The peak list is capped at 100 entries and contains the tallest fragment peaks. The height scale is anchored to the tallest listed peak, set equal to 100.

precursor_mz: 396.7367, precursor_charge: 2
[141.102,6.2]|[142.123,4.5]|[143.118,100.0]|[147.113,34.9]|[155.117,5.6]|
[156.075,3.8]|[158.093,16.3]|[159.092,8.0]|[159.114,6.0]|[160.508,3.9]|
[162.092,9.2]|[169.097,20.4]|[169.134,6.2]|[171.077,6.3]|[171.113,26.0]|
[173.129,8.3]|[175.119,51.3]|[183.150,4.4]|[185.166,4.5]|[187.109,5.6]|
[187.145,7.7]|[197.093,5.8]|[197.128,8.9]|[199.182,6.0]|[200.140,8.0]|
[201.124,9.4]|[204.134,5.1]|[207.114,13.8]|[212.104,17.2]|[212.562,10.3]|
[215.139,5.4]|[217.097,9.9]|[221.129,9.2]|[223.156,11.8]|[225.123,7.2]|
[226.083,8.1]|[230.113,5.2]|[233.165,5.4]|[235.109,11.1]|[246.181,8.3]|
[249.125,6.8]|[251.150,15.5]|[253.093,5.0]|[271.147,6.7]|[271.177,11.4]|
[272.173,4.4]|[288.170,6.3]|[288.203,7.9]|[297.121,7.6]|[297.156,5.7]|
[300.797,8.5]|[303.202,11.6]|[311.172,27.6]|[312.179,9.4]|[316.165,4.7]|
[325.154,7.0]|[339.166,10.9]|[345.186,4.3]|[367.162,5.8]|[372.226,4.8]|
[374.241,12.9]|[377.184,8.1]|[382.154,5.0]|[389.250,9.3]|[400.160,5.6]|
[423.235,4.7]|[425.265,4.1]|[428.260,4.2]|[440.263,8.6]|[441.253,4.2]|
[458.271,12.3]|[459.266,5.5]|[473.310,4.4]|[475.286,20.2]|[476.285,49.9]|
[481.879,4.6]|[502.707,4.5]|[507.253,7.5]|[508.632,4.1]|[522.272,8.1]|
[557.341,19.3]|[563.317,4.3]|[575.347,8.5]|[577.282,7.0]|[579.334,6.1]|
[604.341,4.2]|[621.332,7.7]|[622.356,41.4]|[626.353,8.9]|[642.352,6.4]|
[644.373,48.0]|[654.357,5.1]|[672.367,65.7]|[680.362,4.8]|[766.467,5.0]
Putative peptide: GLFTAGVK 90%
Modifications: none; Molecular formula: C37H61N9O10; Bonds covered: 6 of 7; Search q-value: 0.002; Protein: Phosphatidate cytidylyltransferase, mitochondrial (Tamm41, D3ZKT0); Taxon: Rattus norvegicus; Precursor neutral mass: 791.459 Da; Stretches of unproven order: G1-L2
Peak assignments: 143.118 a2, 147.113 y1, 171.113 b2, 212.104 internal TAG-H2O, 230.113 internal TAG, 246.181 y2, 303.202 y3, 374.241 y4, 377.184 internal FTAG, 475.286 y5, 604.341 y6-H2O, 622.356 y6

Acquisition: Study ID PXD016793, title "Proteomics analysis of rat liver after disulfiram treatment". Material from Rattus norvegicus was analysed. Recorded for this sample: strain: Sprague-Dawley; material: liver; treatment: disulfiram; dose: 100 mg/kg body weight; medium: standard diet; time: 12 weeks. For digestion, trypsin was used. Run on Q Exactive, fragmented with HCD.